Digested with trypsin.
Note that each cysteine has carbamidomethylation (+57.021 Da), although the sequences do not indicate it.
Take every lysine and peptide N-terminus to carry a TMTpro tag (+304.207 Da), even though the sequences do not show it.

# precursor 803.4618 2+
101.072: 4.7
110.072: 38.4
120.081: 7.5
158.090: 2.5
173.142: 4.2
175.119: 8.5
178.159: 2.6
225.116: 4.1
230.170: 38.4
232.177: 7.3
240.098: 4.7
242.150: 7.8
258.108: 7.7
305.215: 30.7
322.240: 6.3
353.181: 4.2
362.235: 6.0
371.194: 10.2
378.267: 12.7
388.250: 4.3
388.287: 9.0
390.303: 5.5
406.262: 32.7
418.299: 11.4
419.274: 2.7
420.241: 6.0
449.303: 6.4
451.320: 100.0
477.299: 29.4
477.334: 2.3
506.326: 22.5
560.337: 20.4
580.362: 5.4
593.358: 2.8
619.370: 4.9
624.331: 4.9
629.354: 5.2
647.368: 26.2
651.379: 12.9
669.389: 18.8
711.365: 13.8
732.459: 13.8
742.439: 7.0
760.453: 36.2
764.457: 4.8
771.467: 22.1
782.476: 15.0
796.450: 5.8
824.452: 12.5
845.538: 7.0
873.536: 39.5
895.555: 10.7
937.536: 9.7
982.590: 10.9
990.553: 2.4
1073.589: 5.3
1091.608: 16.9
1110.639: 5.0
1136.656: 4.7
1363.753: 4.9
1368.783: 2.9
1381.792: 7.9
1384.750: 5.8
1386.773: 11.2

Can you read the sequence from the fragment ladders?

The neutral mass calculated from the precursor m/z 803.4618 and charge 2+ is 1604.909 Da.

From a start of water plus a proton (19.018), the y ions read from the C-terminal end:
y1 451.320: +432.302 = K(+304.21)
y? 669.389: +218.069 = a gap consistent with A + M(+15.99), or M + S
y? 782.476: +113.087 = L/I
y? 895.555: +113.079 = L/I
y? 982.590: +87.035 = S
What is left from the last y ion to MH+: 623.33 = an unresolved gap

We read the b series from the N-terminus, starting from a proton (1.007):
b1 406.262: +405.255 = T with the terminal +304.21
b2 477.299: +71.037 = A
b3 624.331: +147.032 = M(+15.99)
b4 711.365: +87.034 = S
b5 824.452: +113.087 = L/I
b6 937.536: +113.084 = L/I
Step from the final b ion to the whole peptide (MH+ - H2O): 650.37 = an unresolved gap

Partial sequence: TAM(ox)SLL<gap 218.069>K. Mass does not tell L from I, so L stands for either.

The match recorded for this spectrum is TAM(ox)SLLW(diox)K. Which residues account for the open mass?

W(diox) weighs 218.069, for the gap of 218.069.
The peptide's calculated mass is 1604.909 Da.

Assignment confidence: strong, 90%
Assignments:
y1 451.320
b6-CH4SO 873.536
b5-CH4SO 760.453
b1 406.262
whole tag 305.215
b2 477.299
b4-CH4SO 647.368
precursor-CH4SO(2+) 771.467
b3-CH4SO 560.337
y2 669.389
b7-CH4SO 1091.608
y3 782.476
b4 711.365
y2-H2O 651.379
a1 378.267
b5 824.452
y5 982.590
y4 895.555
b6 937.536
a2 449.303
b3 624.331